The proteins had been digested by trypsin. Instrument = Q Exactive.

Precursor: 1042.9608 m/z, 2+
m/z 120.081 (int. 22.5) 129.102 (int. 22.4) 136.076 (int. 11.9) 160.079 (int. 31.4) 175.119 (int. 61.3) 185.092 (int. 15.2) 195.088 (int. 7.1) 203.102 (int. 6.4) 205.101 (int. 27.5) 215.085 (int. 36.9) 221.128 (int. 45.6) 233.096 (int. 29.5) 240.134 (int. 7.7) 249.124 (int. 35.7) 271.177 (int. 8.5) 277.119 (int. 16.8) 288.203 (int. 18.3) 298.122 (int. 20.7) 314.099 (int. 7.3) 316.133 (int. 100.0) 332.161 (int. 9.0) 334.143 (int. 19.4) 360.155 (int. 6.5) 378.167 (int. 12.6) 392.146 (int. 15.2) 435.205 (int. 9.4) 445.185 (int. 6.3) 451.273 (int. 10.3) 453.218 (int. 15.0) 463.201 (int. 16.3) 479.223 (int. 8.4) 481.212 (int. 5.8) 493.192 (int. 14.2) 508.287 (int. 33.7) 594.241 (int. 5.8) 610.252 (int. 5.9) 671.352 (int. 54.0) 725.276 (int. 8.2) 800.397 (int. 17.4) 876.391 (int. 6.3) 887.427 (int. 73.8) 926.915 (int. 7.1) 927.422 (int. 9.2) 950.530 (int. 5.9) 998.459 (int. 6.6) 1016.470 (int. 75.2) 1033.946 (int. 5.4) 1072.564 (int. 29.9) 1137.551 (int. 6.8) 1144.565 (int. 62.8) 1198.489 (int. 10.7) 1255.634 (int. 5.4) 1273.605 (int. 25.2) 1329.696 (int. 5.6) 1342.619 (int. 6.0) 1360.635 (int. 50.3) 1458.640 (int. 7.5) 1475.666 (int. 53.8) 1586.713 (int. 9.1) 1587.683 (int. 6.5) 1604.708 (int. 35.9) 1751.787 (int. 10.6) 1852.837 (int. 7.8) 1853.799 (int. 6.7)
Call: MTTFEDSEKESEYGYIR (prob. 0.99)
Modified residues: none
Monoisotopic mass: 2083.9045 Da
Precursor mass error: +1.2 ppm
Intensity explained: 85%
Backbone bonds with an ion: 14 of 16
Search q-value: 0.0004
Order taken from the database: M1-T2, G14-Y15
Ions assigned:
F immonium: 120.081
Y immonium: 136.076
y1: 175.119
internal TT-H2O: 185.092
internal TT: 203.102
a2: 205.101
b2-H2O: 215.085
internal TF-CO: 221.128
b2: 233.096
internal TF: 249.124
y2-NH3: 271.177
internal FE: 277.119
y2: 288.203
b3-H2O: 316.133
b3: 334.143
internal TFE-H2O: 360.155
internal TFE: 378.167
internal FED: 392.146
a4: 453.218
b4-H2O: 463.201
b4: 481.212
internal TFED: 493.192
y4: 508.287
b5: 610.252
y5: 671.352
b6: 725.276
y6: 800.397
y14++: 876.391
y7: 887.427
y15++: 926.915
y15++ iso1: 927.422
y8-H2O: 998.459
y8: 1016.470
precursor-H2O++: 1033.946
y9: 1144.565
b10: 1198.489
y10: 1273.605
y11-H2O: 1342.619
y11: 1360.635
y12-NH3: 1458.640
y12: 1475.666
y13-H2O: 1586.713
y13-NH3: 1587.683
y13: 1604.708
y14: 1751.787
y15: 1852.837